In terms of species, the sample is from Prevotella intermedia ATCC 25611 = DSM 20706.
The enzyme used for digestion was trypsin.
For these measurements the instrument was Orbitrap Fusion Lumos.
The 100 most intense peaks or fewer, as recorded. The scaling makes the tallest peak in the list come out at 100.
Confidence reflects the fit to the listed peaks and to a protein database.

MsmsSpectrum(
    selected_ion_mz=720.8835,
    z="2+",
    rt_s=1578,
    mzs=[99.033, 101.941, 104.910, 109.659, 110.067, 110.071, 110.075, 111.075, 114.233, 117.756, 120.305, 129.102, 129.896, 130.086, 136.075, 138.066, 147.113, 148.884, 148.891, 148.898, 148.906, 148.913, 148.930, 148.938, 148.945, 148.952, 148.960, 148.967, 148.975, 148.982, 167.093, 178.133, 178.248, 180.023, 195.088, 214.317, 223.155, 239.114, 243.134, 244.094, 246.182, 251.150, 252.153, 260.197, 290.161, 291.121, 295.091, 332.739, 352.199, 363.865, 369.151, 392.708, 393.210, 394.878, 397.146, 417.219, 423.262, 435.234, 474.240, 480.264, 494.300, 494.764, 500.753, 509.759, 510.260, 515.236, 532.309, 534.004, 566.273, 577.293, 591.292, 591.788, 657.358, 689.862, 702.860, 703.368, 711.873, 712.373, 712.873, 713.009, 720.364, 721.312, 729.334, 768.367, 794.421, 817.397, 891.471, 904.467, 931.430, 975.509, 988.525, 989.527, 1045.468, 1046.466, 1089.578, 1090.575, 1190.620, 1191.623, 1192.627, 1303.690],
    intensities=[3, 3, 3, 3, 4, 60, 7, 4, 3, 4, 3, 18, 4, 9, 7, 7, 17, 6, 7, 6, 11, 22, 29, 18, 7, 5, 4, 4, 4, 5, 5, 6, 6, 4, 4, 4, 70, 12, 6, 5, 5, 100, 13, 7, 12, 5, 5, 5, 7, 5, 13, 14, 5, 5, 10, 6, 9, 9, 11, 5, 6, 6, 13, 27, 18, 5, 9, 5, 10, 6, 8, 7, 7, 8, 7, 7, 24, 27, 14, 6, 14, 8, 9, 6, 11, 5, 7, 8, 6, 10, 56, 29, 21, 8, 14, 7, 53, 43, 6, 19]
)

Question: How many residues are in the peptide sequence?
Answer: It has 12 residues.

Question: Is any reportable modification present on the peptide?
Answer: No, none.

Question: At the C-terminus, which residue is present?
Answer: Lysine, symbol K.

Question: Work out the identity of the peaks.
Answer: 147.113 = y1, 260.197 = y2, 423.262 = y3, 494.300 = y4, 657.358 = y5, 794.421 = y6, 891.471 = y7, 988.525 = y8, 494.764 = y8++, 1089.578 = y9, 1190.620 = y10, 1303.690 = y11, 251.150 = b2, 352.199 = b3, 392.708 = b7++, 474.240 = b8++, 509.759 = b9++, 591.292 = b10++, 129.102 = y1-H2O, 130.086 = y1-NH3, 435.234 = b4-H2O, 500.753 = b9-H2O++, 223.155 = a2, 711.873 = precursor-H2O++, 712.373 = precursor-NH3++, 566.273 = internal PPHYA, 729.334 = internal PPHYAY, 110.071 = imm H, 136.075 = imm Y, 111.075 = imm H isotope, 252.153 = b2 isotope, 393.210 = b7++ isotope, 510.260 = b9++ isotope, 712.873 = precursor-NH3++ isotope, 989.527 = y8 isotope, 1090.575 = y9 isotope, 1191.623 = y10 isotope, 1192.627 = y10 2nd isotope

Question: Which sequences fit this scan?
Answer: HLTTPPHYAYIK
Reliability: 0.99